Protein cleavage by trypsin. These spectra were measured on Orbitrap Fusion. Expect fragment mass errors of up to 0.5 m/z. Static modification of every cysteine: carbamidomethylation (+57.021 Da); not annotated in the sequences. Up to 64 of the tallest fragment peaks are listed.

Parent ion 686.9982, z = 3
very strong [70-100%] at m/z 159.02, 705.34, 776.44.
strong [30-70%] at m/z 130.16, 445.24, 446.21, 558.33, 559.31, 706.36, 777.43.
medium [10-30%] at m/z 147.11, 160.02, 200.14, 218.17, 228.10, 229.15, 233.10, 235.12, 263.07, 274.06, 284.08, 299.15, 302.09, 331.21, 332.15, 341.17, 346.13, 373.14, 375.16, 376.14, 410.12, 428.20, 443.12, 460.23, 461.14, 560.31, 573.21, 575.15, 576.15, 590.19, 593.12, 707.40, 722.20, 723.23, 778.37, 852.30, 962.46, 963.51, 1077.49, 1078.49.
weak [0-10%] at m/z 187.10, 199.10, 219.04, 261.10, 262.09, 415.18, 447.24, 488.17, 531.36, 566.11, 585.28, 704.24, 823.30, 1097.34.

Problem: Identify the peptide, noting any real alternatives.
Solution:
1. FDFNSEEIDWAFINLAK	high, 99%

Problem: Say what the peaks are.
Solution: 147.11 is y1 | 218.17 is y2 | 331.21 is y3 | 445.24 is y4 | 558.33 is y5 | 705.34 is y6 | 776.44 is y7 | 962.46 is y8 | 1077.49 is y9 | 263.07 is b2 | 410.12 is b3 | 1097.34 is b9 | 200.14 is y2-H2O | 428.20 is y4-NH3 | 852.30 is b7-NH3 | 235.12 is a2 | 159.02 is Imm-W | 706.36 is y6 iso1 | 777.43 is y7 iso1 | 963.51 is y8 iso1

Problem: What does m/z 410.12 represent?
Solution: m/z 410.12 is identified as b3, representing the first 3 residues (FDF), charge 1+.

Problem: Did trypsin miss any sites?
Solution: Missed sites: 0.

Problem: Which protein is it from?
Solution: Aldose 1-epimerase (Tery_3963, Q10XN6), residues 196 to 212.

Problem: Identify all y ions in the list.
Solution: y1, y2, y3, y4, y5, y6, y7, y8 and y9.